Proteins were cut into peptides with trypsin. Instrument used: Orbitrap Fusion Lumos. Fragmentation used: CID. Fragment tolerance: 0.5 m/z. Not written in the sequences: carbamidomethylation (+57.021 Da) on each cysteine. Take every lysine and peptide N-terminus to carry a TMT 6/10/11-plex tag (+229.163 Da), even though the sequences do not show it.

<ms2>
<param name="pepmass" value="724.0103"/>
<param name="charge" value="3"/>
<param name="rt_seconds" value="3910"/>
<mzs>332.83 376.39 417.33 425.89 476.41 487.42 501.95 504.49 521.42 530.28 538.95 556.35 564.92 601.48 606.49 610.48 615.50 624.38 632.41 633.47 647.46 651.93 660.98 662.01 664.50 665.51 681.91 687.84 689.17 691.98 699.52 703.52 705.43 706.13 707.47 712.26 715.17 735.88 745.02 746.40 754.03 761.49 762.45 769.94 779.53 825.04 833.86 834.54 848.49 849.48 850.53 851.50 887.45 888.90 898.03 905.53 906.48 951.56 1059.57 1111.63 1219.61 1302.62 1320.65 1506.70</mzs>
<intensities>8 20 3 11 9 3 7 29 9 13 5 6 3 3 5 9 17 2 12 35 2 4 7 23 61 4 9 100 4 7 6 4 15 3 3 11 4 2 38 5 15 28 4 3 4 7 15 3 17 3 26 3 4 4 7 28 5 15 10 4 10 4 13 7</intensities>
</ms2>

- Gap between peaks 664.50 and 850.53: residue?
  Subtraction gives 186.03, which matches the residue mass of tryptophan (W) (186.08).

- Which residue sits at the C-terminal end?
  K, that is, lysine.

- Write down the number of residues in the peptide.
  The peptide has 14 residues.

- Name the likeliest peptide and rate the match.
  ECIESGPGCTWCQK
ID confidence: 0.99

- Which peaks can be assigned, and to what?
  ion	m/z
y(3)++	332.83
y(1)	376.39
y(4)++	425.89
y(5)++	476.41
y(2)-NH3	487.42
b(7)++	501.95
y(2)	504.49
b(8)-H2O++	521.42
b(8)++	530.28
y(6)++	556.35
b(9)-H2O++	601.48
b(9)++	610.48
y(8)-H2O++	624.38
b(3)	632.41
y(8)++	633.47
y(3)-NH3	647.46
b(10)-H2O++	651.93
b(10)++	660.98
y(9)++	662.01
y(3)	664.50
y(3) iso1	665.51
y(10)++	705.43
b(11)-H2O++	745.02
b(11)++	754.03
b(4)	761.49
b(4) iso1	762.45
y(11)++	769.94
b(12)-H2O++	825.04
b(12)++	833.86
b(5)	848.49
b(5) iso1	849.48
y(4)	850.53
y(4) iso1	851.50
b(6)-H2O	887.45
b(13)-H2O++	888.90
b(6)	905.53
y(5)	951.56
b(8)	1059.57
y(6)	1111.63
b(9)	1219.61
b(10)-H2O	1302.62
b(10)	1320.65
b(11)	1506.70

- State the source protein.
  Integrin beta-2 (ITGB2, P05107), residues 35 to 48.